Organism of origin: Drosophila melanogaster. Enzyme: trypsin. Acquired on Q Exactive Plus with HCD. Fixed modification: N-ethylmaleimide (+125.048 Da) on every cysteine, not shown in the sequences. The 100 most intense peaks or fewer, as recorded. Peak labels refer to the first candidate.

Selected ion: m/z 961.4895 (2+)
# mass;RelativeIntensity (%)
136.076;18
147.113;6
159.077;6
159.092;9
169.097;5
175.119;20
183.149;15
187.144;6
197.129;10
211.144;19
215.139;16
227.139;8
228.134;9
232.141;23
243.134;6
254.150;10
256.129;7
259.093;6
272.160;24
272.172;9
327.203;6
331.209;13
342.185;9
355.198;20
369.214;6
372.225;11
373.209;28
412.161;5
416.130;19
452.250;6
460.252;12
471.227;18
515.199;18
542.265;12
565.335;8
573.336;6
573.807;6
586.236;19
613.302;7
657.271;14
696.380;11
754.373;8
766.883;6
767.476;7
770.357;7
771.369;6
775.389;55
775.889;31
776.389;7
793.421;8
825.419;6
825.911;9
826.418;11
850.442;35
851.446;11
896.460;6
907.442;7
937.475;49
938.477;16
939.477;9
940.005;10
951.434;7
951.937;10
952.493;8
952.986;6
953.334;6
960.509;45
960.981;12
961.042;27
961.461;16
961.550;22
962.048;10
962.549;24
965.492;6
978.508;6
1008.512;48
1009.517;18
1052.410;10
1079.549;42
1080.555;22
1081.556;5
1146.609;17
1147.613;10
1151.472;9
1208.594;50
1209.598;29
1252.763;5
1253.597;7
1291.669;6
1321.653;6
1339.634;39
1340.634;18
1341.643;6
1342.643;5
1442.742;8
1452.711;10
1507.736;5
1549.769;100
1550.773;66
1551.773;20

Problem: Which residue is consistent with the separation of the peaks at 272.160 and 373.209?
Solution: A difference of 101.049 is observed; it matches threonine (T), residue mass 101.048.

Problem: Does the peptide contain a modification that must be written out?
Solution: None.

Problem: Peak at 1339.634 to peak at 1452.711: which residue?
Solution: With a residue mass of 113.084, leucine or isoleucine (L/I) matches the gap of 113.077.

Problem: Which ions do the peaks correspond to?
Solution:
* 175.119 = y1
* 232.141 = y2
* 331.209 = y3
* 460.252 = y4
* 573.336 = y5
* 793.421 = y7
* 850.442 = y8
* 937.475 = y9
* 1008.512 = y10
* 1079.549 = y11
* 1208.594 = y12
* 1339.634 = y13
* 1452.711 = y14
* 1549.769 = y15
* 775.389 = y15 2+
* 825.911 = y16 2+
* 159.077 = b2
* 272.160 = b3
* 373.209 = b4
* 766.883 = y15-NH3 2+
* 254.150 = b3-H2O
* 355.198 = b4-H2O
* 452.250 = b5-H2O
* 565.335 = b6-H2O
* 696.380 = b7-H2O
* 825.419 = b8-H2O
* 896.460 = b9-H2O
* 952.493 = prec-H2O 2+
* 183.149 = PL-CO internal
* 187.144 = LT-CO internal
* 197.129 = LT-H2O internal
* 211.144 = PL internal
* 215.139 = LT internal
* 243.134 = IE internal
* 342.185 = PLM internal
* 369.214 = GLTP internal
* 471.227 = PLME internal
* 542.265 = PLMEA internal
* 613.302 = PLMEAA internal
* 136.076 = imm Y
* 775.889 = y15 2+ isotope
* 776.389 = y15 2+ 2nd isotope
* 826.418 = y16 2+ isotope
* 851.446 = y8 isotope
* 938.477 = y9 isotope
* 939.477 = y9 2nd isotope
* 952.986 = prec-H2O 2+ isotope
* 1009.517 = y10 isotope
* 1080.555 = y11 isotope
* 1081.556 = y11 2nd isotope
* 1209.598 = y12 isotope
* 1340.634 = y13 isotope
* 1341.643 = y13 2nd isotope
* 1342.643 = y13 3rd isotope
* 1550.773 = y15 isotope
* 1551.773 = y15 2nd isotope

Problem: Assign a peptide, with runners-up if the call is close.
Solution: TGLTPLMEAASGGYIEVGR
Estimated confidence: 0.99
Runners-up: -

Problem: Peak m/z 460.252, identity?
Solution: m/z 460.252 is y4: the last 4 residues (EVGR), charge 1+.

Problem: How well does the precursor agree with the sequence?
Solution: The mass error is +1.5 ppm, as the calculated m/z is 961.4880.

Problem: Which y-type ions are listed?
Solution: y1, y2, y3, y4, y5, y7, y8, y9, y10, y11, y12, y13, y14, y15 and y16.